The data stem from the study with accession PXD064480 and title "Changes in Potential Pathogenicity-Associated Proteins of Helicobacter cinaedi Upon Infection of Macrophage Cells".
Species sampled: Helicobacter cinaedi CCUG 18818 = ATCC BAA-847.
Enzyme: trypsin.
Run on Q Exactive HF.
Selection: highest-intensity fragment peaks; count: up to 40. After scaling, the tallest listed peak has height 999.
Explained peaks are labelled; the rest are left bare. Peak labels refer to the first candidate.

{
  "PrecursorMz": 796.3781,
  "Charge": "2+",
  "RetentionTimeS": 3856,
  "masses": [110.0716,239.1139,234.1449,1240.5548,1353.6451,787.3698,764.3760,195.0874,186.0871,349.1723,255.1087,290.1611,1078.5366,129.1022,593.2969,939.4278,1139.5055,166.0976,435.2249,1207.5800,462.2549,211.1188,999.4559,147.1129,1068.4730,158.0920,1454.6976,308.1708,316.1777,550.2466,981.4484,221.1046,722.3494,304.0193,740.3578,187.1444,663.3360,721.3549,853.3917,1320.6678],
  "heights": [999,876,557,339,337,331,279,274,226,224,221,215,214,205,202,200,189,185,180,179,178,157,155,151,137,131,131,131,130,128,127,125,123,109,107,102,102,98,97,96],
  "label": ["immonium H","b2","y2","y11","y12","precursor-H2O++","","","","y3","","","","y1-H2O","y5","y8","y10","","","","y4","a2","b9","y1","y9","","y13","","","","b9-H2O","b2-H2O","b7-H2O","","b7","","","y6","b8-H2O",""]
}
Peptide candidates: {"HTITAESMQMLDSK": "confident"}
Mods: none | Theoretical neutral mass: 1590.7382 Da | Precursor mass error: +2.2 ppm | Matched intensity: 68% | Bond coverage: 13 of 13 | Species: Helicobacter cinaedi | Neutral mass: 1590.742 Da
Probable second peptide in the scan: NASLESNITLDNSSK [z=2] - 186.0871 is b2, 550.2466 is y5, 663.3360 is y6, 764.3760 is y7, 1078.5366 is y10, 1207.5800 is y11, 1320.6678 is y12